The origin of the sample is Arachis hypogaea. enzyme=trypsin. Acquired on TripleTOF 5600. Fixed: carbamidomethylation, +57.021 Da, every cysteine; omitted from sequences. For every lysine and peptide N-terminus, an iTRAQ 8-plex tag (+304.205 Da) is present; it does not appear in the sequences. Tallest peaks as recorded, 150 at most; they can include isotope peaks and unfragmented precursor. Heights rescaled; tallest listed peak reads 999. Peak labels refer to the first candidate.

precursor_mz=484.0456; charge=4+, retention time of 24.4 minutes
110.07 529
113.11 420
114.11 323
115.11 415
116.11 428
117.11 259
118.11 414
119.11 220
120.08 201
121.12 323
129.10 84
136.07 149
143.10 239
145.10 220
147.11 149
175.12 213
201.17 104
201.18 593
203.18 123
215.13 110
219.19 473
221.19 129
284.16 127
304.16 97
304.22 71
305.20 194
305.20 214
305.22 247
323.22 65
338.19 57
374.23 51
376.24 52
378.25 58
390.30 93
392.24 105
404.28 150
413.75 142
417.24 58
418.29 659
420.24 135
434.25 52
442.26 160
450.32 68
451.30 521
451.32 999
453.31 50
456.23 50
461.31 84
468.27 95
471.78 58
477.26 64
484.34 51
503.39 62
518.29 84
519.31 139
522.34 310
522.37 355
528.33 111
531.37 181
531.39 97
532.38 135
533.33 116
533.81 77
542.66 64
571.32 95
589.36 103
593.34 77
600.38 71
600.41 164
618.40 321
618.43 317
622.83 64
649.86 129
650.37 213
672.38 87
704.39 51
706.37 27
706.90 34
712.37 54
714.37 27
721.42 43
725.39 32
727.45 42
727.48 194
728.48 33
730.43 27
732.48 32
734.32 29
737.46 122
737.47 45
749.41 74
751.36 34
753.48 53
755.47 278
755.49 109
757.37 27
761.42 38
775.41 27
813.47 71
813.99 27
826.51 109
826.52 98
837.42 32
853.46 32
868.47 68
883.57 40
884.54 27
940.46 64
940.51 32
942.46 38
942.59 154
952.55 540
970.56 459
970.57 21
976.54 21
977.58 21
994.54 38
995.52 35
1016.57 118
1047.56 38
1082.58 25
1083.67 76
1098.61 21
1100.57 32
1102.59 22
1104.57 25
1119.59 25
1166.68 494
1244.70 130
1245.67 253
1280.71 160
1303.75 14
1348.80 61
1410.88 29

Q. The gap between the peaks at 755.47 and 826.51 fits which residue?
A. For a gap of 71.04, the match is alanine (A), with residue mass 71.04.

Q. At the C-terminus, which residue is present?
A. It is lysine (K).

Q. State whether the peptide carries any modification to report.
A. The answer is no.

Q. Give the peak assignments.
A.
451.32	y1
522.34	y2
468.27	y11+++
418.29	b1
531.37	b2
618.40	b3
755.47	b4
826.51	b5
413.75	b5++
442.26	b6++
970.56	b7
1083.67	b8
649.86	b10++
600.41	b3-H2O
737.46	b4-H2O
952.55	b7-H2O
533.33	b8-H2O++
1166.68	b9-H2O
1280.71	b10-H2O
390.30	a1
503.39	a2
110.07	imm(H)
113.11	reporter ion
114.11	reporter ion
115.11	reporter ion
116.11	reporter ion
117.11	reporter ion
118.11	reporter ion
119.11	reporter ion
121.12	reporter ion

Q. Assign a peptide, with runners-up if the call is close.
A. LISHAGSLTNLAK 99%

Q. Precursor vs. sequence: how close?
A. The computed m/z is 484.0477; the error is therefore -4.4 ppm.